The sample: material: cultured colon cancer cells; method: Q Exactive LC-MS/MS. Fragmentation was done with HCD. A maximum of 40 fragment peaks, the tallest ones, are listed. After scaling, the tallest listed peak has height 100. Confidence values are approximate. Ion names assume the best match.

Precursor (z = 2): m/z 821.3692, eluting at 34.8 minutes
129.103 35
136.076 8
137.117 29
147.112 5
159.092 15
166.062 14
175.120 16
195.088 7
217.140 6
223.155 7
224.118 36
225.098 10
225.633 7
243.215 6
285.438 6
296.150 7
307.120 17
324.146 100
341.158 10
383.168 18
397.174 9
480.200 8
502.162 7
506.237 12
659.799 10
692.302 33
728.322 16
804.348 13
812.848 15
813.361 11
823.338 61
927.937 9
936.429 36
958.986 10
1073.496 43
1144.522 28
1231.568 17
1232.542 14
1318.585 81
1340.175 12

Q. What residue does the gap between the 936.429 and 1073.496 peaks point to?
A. Delta = 137.067; match: histidine (H) (residue mass 137.059).

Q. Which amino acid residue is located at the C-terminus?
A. Arginine, i.e. R.

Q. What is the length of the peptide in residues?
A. A total of 14 residues.

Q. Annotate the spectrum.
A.
175.120,y(1)
506.237,y(4)
692.302,y(6)
823.338,y(7)
936.429,y(8)
1073.496,y(9)
1144.522,y(10)
1231.568,y(11)
1318.585,y(12)
659.799,y(12)++
728.322,y(13)++
324.146,b(2)
480.200,b(4)-H2O
296.150,a(2)
812.848,precursor-NH3++
225.098,HS internal
383.168,HSSA internal
159.092,Imm-W

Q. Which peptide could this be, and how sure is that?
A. WHSSAHIMGEAMER (prob. 99%)

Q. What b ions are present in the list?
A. b2.

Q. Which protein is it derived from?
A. Threonine--tRNA ligase 1, cytoplasmic (TARS1, P26639), residues 154 to 167.

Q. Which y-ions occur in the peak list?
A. y1, y4, y6, y7, y8, y9, y10, y11, y12 and y13.